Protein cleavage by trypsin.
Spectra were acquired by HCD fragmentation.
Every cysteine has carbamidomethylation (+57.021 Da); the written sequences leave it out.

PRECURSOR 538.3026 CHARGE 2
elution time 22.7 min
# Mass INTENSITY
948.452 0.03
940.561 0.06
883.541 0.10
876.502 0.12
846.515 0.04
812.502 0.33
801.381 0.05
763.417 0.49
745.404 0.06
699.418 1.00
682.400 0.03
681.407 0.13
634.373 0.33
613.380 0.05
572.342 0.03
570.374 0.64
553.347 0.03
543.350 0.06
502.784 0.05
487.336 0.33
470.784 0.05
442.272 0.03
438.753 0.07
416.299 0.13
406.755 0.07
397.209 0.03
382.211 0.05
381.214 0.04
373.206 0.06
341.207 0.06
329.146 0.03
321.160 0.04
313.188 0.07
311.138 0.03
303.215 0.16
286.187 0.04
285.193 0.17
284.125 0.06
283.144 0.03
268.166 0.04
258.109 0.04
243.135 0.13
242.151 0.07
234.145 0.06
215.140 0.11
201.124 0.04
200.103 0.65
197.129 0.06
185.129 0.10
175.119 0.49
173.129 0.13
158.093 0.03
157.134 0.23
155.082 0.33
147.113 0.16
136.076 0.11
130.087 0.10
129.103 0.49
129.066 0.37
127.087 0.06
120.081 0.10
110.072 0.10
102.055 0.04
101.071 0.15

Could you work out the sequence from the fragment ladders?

Charge 2+ and m/z 538.3026 put the neutral mass of the precursor at 1074.591 Da.

Series: y; read from: C-terminus; start: water plus a proton (19.018):
y1 175.119: +156.101 = R
y2 303.215: +128.096 = K
y3 416.299: +113.084 = L/I
y4 487.336: +71.037 = A
y5 634.373: +147.037 = M(+15.99)
y6 763.417: +129.044 = E
y7 876.502: +113.085 = L/I
Spacing between the final y ion and MH+: 199.10 = possibly A + Q (order not shown)

Start at 1.007 (a proton) and follow the b series from the N-terminus:
b(n) 129.066: +128.059 = possibly Q, or A + G (order not shown)
b(n) 200.103: +71.037 = A
b(n) 313.188: +113.085 = L/I

Sequence with mass gaps: [128.059 Da]ALEM[Oxidation]ALKR. Any L could be I.

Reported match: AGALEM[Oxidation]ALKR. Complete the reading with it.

128.059 Da is AG, whose residues add up to 128.059.
Its calculated mass is 1074.586 Da, and the precursor gives 1074.591.

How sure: 0.99
Fragment matches: 699.418 (y6-CH4SO), 200.103 (b3), 570.374 (y5-CH4SO), 763.417 (y6), 175.119 (y1), 129.066 (b2), 487.336 (y4), 812.502 (y7-CH4SO), 634.373 (y5), 285.193 (a4), 303.215 (y2), 101.071 (a2), 416.299 (y3), 876.502 (y7), 883.541 (y8-CH4SO), 313.188 (b4), 438.753 (y7++), 242.151 (internal GAL), 406.755 (y7-CH4SO++), 745.404 (y6-H2O), 940.561 (y9-CH4SO), 373.206 (y6-H2O++), 382.211 (y6++), 470.784 (y9-CH4SO++), 502.784 (y9++), 286.187 (y2-NH3), 102.055 (immonium E), 158.093 (y1-NH3)